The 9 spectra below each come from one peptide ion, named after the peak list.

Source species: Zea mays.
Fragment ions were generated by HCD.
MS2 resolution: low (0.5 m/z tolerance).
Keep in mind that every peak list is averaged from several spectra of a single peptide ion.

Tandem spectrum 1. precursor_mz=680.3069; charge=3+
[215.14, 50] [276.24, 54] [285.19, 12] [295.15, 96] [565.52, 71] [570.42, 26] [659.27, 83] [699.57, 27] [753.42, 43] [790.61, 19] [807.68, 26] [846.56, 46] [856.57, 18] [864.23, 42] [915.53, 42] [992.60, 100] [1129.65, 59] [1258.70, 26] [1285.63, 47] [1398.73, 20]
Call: FM(ox)LDEEEHFQEQLAEK (confidence 90%)
Molecular formula: C89H131N21O32S
Intensity explained: 60%
Bonds covered: 6 of 15
Annotation:
y2+ 276.24
y8+ 992.60
y9+ 1129.65
y9++ 565.52
y10+ 1258.70
b2+ 295.15
b12++ 790.61
y5-H2O+ 570.42
y6-H2O+ 699.57
y13-H2O++ 807.68
a6+ 753.42

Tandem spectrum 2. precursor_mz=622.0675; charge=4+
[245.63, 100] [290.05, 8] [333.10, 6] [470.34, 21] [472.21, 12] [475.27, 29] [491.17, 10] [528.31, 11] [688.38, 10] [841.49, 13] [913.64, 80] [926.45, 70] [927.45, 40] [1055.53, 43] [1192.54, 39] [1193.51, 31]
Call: HGTGHGIGSYLNVHEGPHLISFR (confidence 90%)
Molecular formula: C111H165N35O31
Intensity explained: 89%
Bonds covered: 6 of 22
Annotation:
y8+ 926.45
y9+ 1055.53
y9++ 528.31
y10+ 1192.54
y14++ 841.49
y16++ 913.64
b5++ 245.63
b5-H2O+ 472.21
b10-H2O++ 475.27
y8+ 13C 927.45
y10+ 13C 1193.51

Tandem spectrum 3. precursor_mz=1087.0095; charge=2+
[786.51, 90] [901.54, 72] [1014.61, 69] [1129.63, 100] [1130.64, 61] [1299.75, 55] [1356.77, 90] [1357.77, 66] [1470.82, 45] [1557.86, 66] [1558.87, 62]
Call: IVDQC(cam)SNGGLDLDYETVFK (confidence 90%)
Molecular formula: C94H145N23O34S
Intensity explained: 100%
Bonds covered: 8 of 18
Annotation:
y6+ 786.51
y7+ 901.54
y8+ 1014.61
y9+ 1129.63
y11+ 1299.75
y12+ 1356.77
y13+ 1470.82
y14+ 1557.86
y9+ 13C 1130.64
y12+ 13C 1357.77
y14+ 13C 1558.87

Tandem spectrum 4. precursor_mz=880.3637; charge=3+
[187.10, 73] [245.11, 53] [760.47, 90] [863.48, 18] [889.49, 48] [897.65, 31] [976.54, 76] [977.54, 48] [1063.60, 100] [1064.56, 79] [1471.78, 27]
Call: GEDEGGDDAHSVDYESSEQSWALR (confidence 90%)
Molecular formula: C108H155N31O47
Intensity explained: 85%
Bonds covered: 6 of 23
Annotation:
y6+ 760.47
y7+ 889.49
y8+ 976.54
y9+ 1063.60
y15++ 897.65
b2+ 187.10
y8+ 13C 977.54
y9+ 13C 1064.56

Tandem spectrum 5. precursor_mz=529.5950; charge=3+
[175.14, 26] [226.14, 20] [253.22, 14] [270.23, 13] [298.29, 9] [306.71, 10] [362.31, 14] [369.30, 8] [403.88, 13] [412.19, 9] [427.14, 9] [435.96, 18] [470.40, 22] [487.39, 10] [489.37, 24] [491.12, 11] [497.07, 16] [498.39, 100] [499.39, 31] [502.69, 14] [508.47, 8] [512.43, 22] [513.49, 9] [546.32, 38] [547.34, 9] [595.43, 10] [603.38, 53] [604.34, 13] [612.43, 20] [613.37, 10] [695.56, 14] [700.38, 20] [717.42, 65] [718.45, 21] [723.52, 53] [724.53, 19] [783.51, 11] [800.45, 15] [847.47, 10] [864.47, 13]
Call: IRVEPQM(ox)NGGGQER (confidence 99%)
Molecular formula: C63H107N23O23S
Intensity explained: 77%
Bonds covered: 10 of 13
Annotation:
y1+ 175.14
y4+ 489.37
y5+ 546.32
y6+ 603.38
y7+ 717.42
y8+ 864.47
y9++ 497.07
b2+ 270.23
b3+ 369.30
b4+ 498.39
b5+ 595.43
b5++ 298.29
b6+ 723.52
b6++ 362.31
b7++ 435.96
y7-NH3+ 700.38
b2-NH3+ 253.22
b9-H2O++ 512.43
a4+ 470.40
b4+ 13C 499.39
y5+ 13C 547.34
y6+ 13C 604.34
y7+ 13C 718.45
b6+ 13C 724.53

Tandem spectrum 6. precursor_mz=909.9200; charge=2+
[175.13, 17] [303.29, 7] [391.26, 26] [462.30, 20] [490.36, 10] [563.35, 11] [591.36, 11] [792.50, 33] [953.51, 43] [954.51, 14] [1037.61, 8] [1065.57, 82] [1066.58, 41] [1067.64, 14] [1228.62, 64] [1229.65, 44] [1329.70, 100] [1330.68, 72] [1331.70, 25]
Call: GEFGVTYLC(cam)TESATGAR (confidence 90%)
Molecular formula: C77H119N21O28S
Intensity explained: 84%
Bonds covered: 7 of 16
Annotation:
y1+ 175.13
y3+ 303.29
y8+ 792.50
y10+ 1065.57
y11+ 1228.62
y12+ 1329.70
b4+ 391.26
b5+ 490.36
b6+ 591.36
a5+ 462.30
a6+ 563.35
y10+ 13C 1066.58
y11+ 13C 1229.65
y12+ 13C 1330.68

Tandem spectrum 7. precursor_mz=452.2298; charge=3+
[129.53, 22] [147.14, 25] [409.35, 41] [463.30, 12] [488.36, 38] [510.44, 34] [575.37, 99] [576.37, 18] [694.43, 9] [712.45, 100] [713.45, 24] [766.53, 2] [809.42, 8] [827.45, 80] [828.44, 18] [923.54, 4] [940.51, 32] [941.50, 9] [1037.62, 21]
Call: FAVPLDHSSPER (confidence 99%)
Molecular formula: C60H91N17O19
Intensity explained: 83%
Bonds covered: 6 of 11
Annotation:
y4+ 488.36
y5+ 575.37
y6+ 712.45
y7+ 827.45
y8+ 940.51
y9+ 1037.62
y6-H2O+ 694.43
y7-H2O+ 809.42
y8-NH3+ 923.54
b5-H2O+ or y9-H2O++ 510.44
y5+ 13C 576.37
y6+ 13C 713.45
y7+ 13C 828.44
y8+ 13C 941.50

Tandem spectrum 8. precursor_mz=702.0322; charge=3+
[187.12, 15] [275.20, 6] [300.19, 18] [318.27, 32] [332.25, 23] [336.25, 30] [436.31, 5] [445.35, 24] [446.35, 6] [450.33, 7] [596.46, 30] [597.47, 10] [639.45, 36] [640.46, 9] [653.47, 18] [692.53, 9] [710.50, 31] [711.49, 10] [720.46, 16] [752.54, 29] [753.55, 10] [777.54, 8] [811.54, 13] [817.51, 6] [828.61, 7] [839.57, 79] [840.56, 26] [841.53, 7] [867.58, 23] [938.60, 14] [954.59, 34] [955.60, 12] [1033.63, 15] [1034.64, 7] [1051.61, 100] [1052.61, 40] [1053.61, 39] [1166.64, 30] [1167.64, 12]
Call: HVVLFGGEVDPSDLGHLGAGK (confidence 99%)
Molecular formula: C94H146N26O29
Intensity explained: 83%
Bonds covered: 15 of 20
Annotation:
y3+ 275.20
y4+ 332.25
y5+ 445.35
y7+ 639.45
y8+ 752.54
y9+ 867.58
y10+ 954.59
y11+ 1051.61
y12+ 1166.64
y17++ 828.61
b3+ 336.25
b5+ 596.46
b6+ 653.47
b7+ 710.50
b8+ 839.57
b9+ 938.60
y2-NH3+ 187.12
y11-H2O+ 1033.63
b7-H2O+ 692.53
a8+ 811.54
y5+ 13C 446.35
b5+ 13C 597.47
y7+ 13C 640.46
b7+ 13C 711.49
y8+ 13C 753.55
b8+ 13C 840.56
y10+ 13C 955.60
y11+ 13C 1052.61
y12+ 13C 1167.64

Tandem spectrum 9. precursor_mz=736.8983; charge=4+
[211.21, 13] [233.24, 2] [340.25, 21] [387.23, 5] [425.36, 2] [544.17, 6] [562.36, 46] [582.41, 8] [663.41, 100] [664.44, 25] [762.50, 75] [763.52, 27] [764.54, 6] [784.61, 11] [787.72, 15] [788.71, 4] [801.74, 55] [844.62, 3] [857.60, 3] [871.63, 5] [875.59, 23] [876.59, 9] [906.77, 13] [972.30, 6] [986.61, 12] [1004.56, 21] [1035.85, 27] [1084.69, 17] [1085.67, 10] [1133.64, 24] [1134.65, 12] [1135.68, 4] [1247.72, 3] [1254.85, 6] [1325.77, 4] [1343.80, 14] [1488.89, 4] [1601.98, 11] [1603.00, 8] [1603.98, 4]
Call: IVVVHHVSNVLGSM(ox)LPIEEIVTWSNR (confidence 99%)
Molecular formula: C132H214N36O38S
Intensity explained: 85%
Bonds covered: 12 of 25
Annotation:
y4+ 562.36
y5+ 663.41
y6+ 762.50
y7+ 875.59
y8+ 1004.56
y9+ 1133.64
y11+ 1343.80
b7+ 784.61
b8+ 871.63
b10+ 1084.69
b12+ 1254.85
b14+ 1488.89
b15+ 1601.98
b15++ 801.74
b17++ 906.77
b19++ 1035.85
y7-H2O+ 857.60
y8-H2O+ 986.61
y11-H2O+ 1325.77
y5+ 13C 664.44
y6+ 13C 763.52
y7+ 13C 876.59
b10+ 13C 1085.67
y9+ 13C 1134.65
b15+ 13C 1603.00